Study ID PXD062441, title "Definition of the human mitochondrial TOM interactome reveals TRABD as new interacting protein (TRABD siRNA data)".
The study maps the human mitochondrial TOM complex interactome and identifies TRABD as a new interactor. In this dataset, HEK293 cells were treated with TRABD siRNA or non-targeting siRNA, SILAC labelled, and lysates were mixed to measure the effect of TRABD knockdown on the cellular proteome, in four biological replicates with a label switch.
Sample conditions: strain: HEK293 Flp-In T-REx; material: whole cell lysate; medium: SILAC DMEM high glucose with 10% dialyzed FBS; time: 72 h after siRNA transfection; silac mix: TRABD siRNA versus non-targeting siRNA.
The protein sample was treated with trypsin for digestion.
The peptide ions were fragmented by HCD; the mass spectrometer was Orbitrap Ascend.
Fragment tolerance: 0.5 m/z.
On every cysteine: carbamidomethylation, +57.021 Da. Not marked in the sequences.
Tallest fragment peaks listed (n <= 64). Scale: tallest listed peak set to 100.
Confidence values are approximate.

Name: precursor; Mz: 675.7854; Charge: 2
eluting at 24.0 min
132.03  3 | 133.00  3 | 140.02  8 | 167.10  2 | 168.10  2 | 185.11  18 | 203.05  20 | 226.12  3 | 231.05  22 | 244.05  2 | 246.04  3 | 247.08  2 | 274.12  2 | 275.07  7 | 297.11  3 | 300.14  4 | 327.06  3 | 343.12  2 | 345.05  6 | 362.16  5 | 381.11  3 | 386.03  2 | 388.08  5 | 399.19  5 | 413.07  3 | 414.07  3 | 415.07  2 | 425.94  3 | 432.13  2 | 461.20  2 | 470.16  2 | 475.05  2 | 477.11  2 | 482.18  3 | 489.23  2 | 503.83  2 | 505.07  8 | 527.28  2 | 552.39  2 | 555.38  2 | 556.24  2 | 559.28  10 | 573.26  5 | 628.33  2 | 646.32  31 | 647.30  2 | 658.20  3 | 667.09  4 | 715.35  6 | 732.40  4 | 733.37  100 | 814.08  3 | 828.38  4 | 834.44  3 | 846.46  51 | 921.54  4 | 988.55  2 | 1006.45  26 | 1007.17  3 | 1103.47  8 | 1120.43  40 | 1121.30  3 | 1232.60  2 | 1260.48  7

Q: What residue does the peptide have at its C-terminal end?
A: The residue is arginine (R).

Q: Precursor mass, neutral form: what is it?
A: A neutral mass of 1349.556 Da follows from (m/z − 1.00728) × 2.

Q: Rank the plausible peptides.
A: TENCLSSCVDR(+10)
How sure: very strong
Runners-up: none found

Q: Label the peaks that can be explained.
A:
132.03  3 ? | 133.00  3 ? | 140.02  8 ? | 167.10  2 y1-18 | 168.10  2 ? | 185.11  18 y1 | 203.05  20 a2 | 226.12  3 ? | 231.05  22 b2 | 244.05  2 ? | 246.04  3 ? | 247.08  2 ? | 274.12  2 ? | 275.07  7 ? | 297.11  3 ? | 300.14  4 y2 | 327.06  3 b3-18 | 343.12  2 ? | 345.05  6 b3 | 362.16  5 ? | 381.11  3 y3-18 | 386.03  2 ? | 388.08  5 ? | 399.19  5 y3 | 413.07  3 ? | 414.07  3 ? | 415.07  2 ? | 425.94  3 ? | 432.13  2 ? | 461.20  2 ? | 470.16  2 ? | 475.05  2 ? | 477.11  2 a4 | 482.18  3 ? | 489.23  2 ? | 503.83  2 y8^2 | 505.07  8 b4 | 527.28  2 ? | 552.39  2 ? | 555.38  2 ? | 556.24  2 ? | 559.28  10 y4 | 573.26  5 ? | 628.33  2 y5-18 | 646.32  31 y5 | 647.30  2 y5 M+1 | 658.20  3 ? | 667.09  4 ? | 715.35  6 y6-18 | 732.40  4 ? | 733.37  100 y6 | 814.08  3 ? | 828.38  4 y7-18 | 834.44  3 ? | 846.46  51 y7 | 921.54  4 ? | 988.55  2 ? | 1006.45  26 y8 | 1007.17  3 ? | 1103.47  8 y9-17 | 1120.43  40 y9 | 1121.30  3 y9 M+1 | 1232.60  2 ? | 1260.48  7 ?

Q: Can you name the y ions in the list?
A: y1, y2, y3, y4, y5, y6, y7, y8 and y9.

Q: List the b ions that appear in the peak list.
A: b2, b3 and b4.

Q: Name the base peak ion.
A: m/z 733.37 is identified as y6, representing the last 6 residues (SSCVDR), charge 1+.

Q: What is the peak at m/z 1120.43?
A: The peak at m/z 1120.43 is y9: the last 9 residues (NCLSSCVDR), charge 1+.